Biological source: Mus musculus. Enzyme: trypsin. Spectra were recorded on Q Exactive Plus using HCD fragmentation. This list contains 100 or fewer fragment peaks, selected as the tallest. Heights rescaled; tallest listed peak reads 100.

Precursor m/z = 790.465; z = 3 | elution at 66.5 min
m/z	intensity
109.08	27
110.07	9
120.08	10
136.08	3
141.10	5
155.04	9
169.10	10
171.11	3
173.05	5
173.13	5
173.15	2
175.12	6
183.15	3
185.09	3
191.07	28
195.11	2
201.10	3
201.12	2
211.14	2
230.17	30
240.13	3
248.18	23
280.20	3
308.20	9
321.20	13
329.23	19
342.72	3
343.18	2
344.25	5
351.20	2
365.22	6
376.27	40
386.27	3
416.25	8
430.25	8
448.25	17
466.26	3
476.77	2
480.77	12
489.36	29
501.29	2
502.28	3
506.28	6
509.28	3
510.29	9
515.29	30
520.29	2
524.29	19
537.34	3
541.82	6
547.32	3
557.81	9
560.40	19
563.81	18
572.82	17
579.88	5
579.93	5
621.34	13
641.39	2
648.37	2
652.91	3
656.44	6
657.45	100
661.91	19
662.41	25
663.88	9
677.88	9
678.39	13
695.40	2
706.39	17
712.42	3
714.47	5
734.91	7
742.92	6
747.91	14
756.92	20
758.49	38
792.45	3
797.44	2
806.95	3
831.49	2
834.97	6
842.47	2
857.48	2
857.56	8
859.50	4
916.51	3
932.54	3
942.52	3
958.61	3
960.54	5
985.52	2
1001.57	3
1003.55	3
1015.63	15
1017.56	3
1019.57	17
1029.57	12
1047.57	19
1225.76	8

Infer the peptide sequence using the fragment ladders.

The precursor ion (m/z 790.465, charge 3+) has a neutral mass of 2368.373 Da.

y ladder (C-terminus first), start = water + proton (19.018):
y1 376.27: +357.25 = K(+229.16)
y2 489.36: +113.09 = L/I
y3 560.40: +71.04 = A
y4 657.45: +97.05 = P
y5 758.49: +101.04 = T
y6 857.56: +99.07 = V
y7 958.61: +101.05 = T
y8 1015.63: +57.02 = G
y10 1225.76: +210.13 = a mass that would fit L/I + P
Between the last y ion and the whole peptide (MH+): 1143.62 = a gap, not read here

b ions in order from the N-terminus, measured from a proton (1.007):
b1 386.27: +385.26 = R with the terminal +229.16
b ion 641.39: +255.12 = a gap, not read here
b ion 712.42: +71.03 = A
b ion 859.50: +147.08 = F
b ion 960.54: +101.04 = T
b ion 1047.57: +87.03 = S

Joining the ladders at b 1047.57 and y 1225.76: 97.06 = P

Combined: (+229.16)-R{255.12}AFTSP{210.13}GTVTPALK(+229.16). These steps give only the mass of each gap. L is written for L/I.

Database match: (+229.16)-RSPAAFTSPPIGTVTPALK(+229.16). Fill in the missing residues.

SPA weighs 255.122, for the gap of 255.12.
PI weighs 210.137, for the gap of 210.13.
The peptide's calculated mass is 2368.388 Da.

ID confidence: very strong, 99%
Peak assignments:
376.27 y1
489.36 y2
560.40 y3
657.45 y4
329.23 y4++
758.49 y5
857.56 y6
958.61 y7
1015.63 y8
1225.76 y10
661.91 y11++
386.27 b1
641.39 b4
321.20 b4++
712.42 b5
859.50 b6
430.25 b6++
960.54 b7
480.77 b7++
1047.57 b8
524.29 b8++
572.82 b9++
621.34 b10++
677.88 b11++
706.39 b12++
756.92 b13++
652.91 y11-H2O++
695.40 b5-NH3
842.47 b6-NH3
942.52 b7-H2O
1029.57 b8-H2O
515.29 b8-H2O++
563.81 b9-H2O++
747.91 b13-H2O++
797.44 b14-H2O++
831.49 a6
932.54 a7
1019.57 a8
141.10 int PA-CO
169.10 int PA
171.11 int IG
173.13 int TV-CO
183.15 int PI-CO
185.09 int SP
195.11 int PP
201.12 int TV
211.14 int PI
240.13 int PAA
308.20 int PPI
365.22 int PPIG
466.26 int PPIGT
120.08 F immonium
230.17 whole tag
662.41 y11++ 13C
678.39 b11++ 13C